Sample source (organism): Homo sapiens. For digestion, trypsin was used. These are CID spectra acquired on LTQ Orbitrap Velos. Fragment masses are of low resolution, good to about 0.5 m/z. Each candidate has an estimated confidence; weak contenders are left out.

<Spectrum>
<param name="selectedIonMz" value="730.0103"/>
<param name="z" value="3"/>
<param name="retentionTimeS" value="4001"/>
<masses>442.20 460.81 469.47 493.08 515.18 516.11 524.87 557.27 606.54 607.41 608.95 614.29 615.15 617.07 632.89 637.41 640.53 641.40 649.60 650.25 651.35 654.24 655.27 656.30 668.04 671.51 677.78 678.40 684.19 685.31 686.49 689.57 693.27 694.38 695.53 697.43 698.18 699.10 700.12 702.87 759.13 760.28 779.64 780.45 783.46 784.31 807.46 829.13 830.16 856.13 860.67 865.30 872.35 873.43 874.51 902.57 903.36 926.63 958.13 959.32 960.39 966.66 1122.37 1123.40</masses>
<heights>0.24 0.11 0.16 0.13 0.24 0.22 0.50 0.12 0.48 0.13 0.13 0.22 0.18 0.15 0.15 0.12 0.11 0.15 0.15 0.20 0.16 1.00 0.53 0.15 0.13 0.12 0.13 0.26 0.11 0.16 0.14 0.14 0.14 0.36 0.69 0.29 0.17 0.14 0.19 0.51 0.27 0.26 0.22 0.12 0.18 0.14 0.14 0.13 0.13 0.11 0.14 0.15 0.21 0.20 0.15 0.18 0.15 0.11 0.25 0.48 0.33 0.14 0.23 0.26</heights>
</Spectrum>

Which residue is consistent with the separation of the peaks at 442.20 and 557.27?
Measured gap 115.07 versus residue mass 115.03: a match to aspartate (D).

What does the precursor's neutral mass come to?
Computed: 2187.009 Da. Method: (m/z − 1.00728) × 3.

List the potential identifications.
QQQM[Oxidation]VVAHQYSFAPDGEAR[Label:13C(6)15N(4)]
Reliability: high, 98%

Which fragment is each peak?
442.20 = y4+; 557.27 = y5+; 654.24 = y6+; 872.35 = y8+; 959.32 = y9+; 1122.37 = y10+; 694.38 = y12++; 829.13 = y15++; 515.18 = b4-NH3+; 524.87 = b9-H2O++; 902.57 = y16++ or b16++; 655.27 = y6+ M+1; 960.39 = y9+ M+1

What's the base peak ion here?
The signal at m/z 654.24 is annotated y6+: the last 6 residues (PDGEAR), charge 1+.

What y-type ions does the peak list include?
y4, y5, y6, y8, y9, y10, y12 and y15.

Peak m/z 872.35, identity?
m/z 872.35 is due to y8+, that is, the last 8 residues (FAPDGEAR), charge 1+.

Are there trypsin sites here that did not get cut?
No.